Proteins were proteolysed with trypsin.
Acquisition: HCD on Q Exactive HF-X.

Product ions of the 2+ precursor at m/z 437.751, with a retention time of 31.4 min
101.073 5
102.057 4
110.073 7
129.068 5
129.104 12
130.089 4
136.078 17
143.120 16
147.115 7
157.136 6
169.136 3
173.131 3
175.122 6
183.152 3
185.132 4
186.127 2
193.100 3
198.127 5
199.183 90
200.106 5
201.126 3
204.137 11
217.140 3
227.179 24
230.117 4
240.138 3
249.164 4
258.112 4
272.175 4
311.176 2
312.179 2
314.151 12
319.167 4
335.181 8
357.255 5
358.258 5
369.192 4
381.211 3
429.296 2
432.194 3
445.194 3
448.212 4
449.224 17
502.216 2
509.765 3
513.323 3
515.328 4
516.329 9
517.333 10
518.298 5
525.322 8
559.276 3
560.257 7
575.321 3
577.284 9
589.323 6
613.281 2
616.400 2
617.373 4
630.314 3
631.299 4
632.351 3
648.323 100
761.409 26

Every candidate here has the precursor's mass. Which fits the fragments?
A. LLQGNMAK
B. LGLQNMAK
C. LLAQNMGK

LLAQNMGK, choice C.

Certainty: 99%
Peak assignments: 101.073 (imm(Q)); 129.104 (y1-H2O); 130.089 (y1-NH3); 147.115 (y1); 157.136 (internal-LA-CO); 185.132 (internal-LA); 186.127 (y2-H2O); 199.183 (a2); 200.106 (internal-AQ); 204.137 (y2); 227.179 (b2); 314.151 (internal-AQN); 335.181 (y3); 381.211 (y7^2); 432.194 (y4-NH3); 445.194 (internal-AQNM); 449.224 (y4); 560.257 (y5-NH3); 577.284 (y5); 631.299 (y6-NH3); 648.323 (y6); 761.409 (y7)